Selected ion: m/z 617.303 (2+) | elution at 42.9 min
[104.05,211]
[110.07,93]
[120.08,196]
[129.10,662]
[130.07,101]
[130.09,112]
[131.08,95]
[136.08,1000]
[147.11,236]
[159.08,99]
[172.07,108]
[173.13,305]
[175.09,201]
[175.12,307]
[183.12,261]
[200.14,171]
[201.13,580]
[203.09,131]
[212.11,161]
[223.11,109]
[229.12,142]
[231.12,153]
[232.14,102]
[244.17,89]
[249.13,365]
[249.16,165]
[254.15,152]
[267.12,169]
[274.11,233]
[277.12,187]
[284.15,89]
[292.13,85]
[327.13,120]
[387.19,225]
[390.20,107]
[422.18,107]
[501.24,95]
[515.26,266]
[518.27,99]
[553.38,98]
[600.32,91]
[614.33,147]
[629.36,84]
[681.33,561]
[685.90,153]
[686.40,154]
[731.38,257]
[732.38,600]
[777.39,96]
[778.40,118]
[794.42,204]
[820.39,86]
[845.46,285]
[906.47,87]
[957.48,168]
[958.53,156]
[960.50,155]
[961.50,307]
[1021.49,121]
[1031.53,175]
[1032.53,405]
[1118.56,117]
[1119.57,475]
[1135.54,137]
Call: EFYIYQQDK [high]
Theoretical neutral mass: 1232.5714 Da
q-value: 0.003
Order taken from the database: E1-F2, Q7-D8
Explained peaks:
- imm(F), 120.08
- y1-18, 129.10
- y1-17, 130.09
- imm(Y), 136.08
- y1, 147.11
- a2, 249.13
- b2, 277.12
- y3, 390.20
- b3-18, 422.18
- y4-17, 501.24
- y4, 518.27
- y5, 681.33
- y6-17, 777.39
- y6, 794.42
- y7, 957.48

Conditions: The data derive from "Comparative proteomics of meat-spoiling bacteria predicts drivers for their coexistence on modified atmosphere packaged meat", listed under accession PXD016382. The sample: material: bacterial cells; medium: meat simulation medium; time: exponential growth phase. The protein sample was treated with trypsin for digestion. Recorded with HCD fragmentation (instrument: Q Exactive HF-X).